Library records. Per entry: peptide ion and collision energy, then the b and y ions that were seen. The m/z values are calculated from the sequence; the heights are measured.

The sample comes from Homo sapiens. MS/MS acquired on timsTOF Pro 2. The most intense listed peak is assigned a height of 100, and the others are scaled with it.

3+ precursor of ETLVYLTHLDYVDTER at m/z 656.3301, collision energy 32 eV
405.209	78	y3
520.236	50	y4
574.273	73	y9^2+
619.305	19	y5
624.796	46	y10^2+
681.338	79	y11^2+
762.870	100	y12^2+
782.368	52	y6
812.404	25	y13^2+
868.946	26	y14^2+
897.395	24	y7
919.470	22	y15^2+
1010.479	12	y8
1147.538	40	y9

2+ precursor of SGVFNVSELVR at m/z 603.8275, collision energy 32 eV
244.129	7	b3
387.271	7	y3
505.241	14	b5
516.314	37	y4
603.346	100	y5
702.414	34	y6
816.457	39	y7
963.526	33	y8

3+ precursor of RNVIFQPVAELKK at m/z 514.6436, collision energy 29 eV
370.220	100	b3
388.292	14	y3
428.245	38	b7^2+
483.304	59	b4
588.372	58	y5
630.372	77	b5
687.440	33	y6
758.431	14	b6
784.493	32	y7

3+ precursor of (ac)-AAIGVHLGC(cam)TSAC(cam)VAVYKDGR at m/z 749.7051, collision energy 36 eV
232.140	18	y2
298.176	78	b3
319.666	40	y5^2+
347.167	52	y3
355.198	56	b4
369.201	51	y6^2+
404.719	47	y7^2+
454.253	57	y8^2+
454.266	40	b5
461.234	36	b9^2+
475.262	39	y4
534.269	41	y9^2+
555.274	63	b11^2+
569.787	9	y10^2+
590.793	21	b12^2+
591.325	20	b6
613.303	76	y11^2+
638.326	66	y5
663.827	99	y12^2+
670.808	42	b13^2+
704.409	41	b7
720.342	33	b14^2+
737.394	100	y6
755.861	11	b15^2+
761.430	9	b8
772.353	70	y14^2+
805.395	9	b16^2+
808.431	19	y7
828.895	49	y15^2+
897.425	42	y16^2+
907.500	9	y8
921.461	38	b9
975.470	34	y18^2+
1008.487	19	b19^2+
1022.509	9	b10
1032.012	9	y19^2+
1067.530	22	y9
1109.541	10	b11
1138.567	9	y10
1180.578	25	b12
1326.647	22	y12
1340.609	20	b13
1439.677	23	b14
1543.699	40	y14

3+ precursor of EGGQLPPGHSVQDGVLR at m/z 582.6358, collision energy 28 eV
372.151	23	b4
444.293	7	y4
485.235	4	b5
505.773	10	y9^2+
534.283	19	y10^2+
559.320	9	y5
582.810	27	y11^2+
631.336	100	y12^2+
687.378	16	y6
687.878	8	y13^2+
729.852	10	b15^2+
786.447	11	y7
873.479	20	y8
1067.559	11	y10
1164.612	8	y11

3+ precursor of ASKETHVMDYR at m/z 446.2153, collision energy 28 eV
338.182	100	y2
410.692	10	y6^2+
453.209	21	y3
461.216	34	y7^2+
584.250	43	y4
589.785	26	y9^2+
633.301	18	y10^2+
654.321	4	b6
683.318	40	y5
753.389	6	b7
820.377	17	y6
921.425	19	y7
1050.467	5	y8

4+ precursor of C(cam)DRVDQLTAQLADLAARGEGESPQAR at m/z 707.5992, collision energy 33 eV
494.729	63	b8^2+
530.248	42	b9^2+
531.234	35	b4
543.768	87	y10^2+
558.299	21	y5
614.805	12	y12^2+
646.261	58	b5
650.819	78	b11^2+
671.347	18	y13^2+
728.861	100	y14^2+
744.363	10	y7
764.379	87	y15^2+
774.320	41	b6
800.393	34	b14^2+
820.921	87	y16^2+
884.950	42	y17^2+
887.404	20	b7
920.469	9	y18^2+
988.452	10	b8
1059.489	35	b9
1187.547	10	b10
1228.603	19	y12

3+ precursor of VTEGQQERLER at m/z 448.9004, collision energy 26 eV
304.162	9	y2
417.246	41	y3
508.268	64	y8^2+
572.789	46	y9^2+
623.313	100	y10^2+
702.389	27	y5
772.347	26	b7

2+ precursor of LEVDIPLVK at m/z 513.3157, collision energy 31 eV
243.134	28	b2
359.265	53	y3
456.318	100	y4
457.229	57	b4
569.402	20	y5
667.366	9	b6
684.429	24	y6
783.497	29	y7
912.540	24	y8